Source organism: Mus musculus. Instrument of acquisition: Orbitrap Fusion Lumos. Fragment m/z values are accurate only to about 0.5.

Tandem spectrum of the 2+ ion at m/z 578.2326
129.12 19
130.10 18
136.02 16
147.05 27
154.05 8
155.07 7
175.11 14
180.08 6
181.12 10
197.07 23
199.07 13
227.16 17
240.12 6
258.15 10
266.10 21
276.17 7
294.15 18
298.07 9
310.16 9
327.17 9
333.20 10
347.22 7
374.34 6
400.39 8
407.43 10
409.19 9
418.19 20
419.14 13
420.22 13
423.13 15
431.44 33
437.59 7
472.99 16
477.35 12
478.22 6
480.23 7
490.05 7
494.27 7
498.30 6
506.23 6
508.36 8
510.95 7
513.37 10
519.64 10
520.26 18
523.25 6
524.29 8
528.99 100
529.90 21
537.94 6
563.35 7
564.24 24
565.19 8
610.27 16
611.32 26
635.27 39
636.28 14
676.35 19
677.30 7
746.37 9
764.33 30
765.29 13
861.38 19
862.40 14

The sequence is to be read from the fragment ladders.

The 2+ precursor at m/z 578.2326 corresponds to a neutral mass of 1154.451 Da.

y series read C-terminus first; origin at water plus a proton (19.018):
y1 147.05: +128.03 = K/Q
y2 276.17: +129.12 = E
y3 333.20: +57.03 = G
y4 420.22: +87.02 = S
y5 477.35: +57.13 = G
y6 564.24: +86.89 = S
y7 635.27: +71.03 = A
y8 764.33: +129.06 = E
y9 861.38: +97.05 = P
Remainder from the last y ion to MH+: 294.08 = possibly F + F, or F + M(+15.99), or M + Y, or M(+15.99) + M(+15.99) (order not shown)

From these steps alone: (294.08 Da)PEASGSGE(K/Q).

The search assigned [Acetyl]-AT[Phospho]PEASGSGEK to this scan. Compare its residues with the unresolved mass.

- [Acetyl]-AT[Phospho]: calculated 294.062, observed 294.08
The whole peptide comes to 1154.449 Da, against 1154.451 measured.

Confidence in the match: secure, 99%
Fragment assignments:
147.05: y1 +K
276.17: y2 +E
333.20: y3 +G
420.22: y4 +S
477.35: y5 +G
564.24: y6 +S
635.27: y7 +A
764.33: y8 +E
861.38: y9 +P
431.44: y9++
129.12: y1-H2O
258.15: y2-H2O
197.07: b2-H3PO4
294.15: b3-H3PO4
423.13: b4-H3PO4
494.27: b5-H3PO4
528.99: p-H3PO4++
565.19: y6 M+1
636.28: y7 M+1
765.29: y8 M+1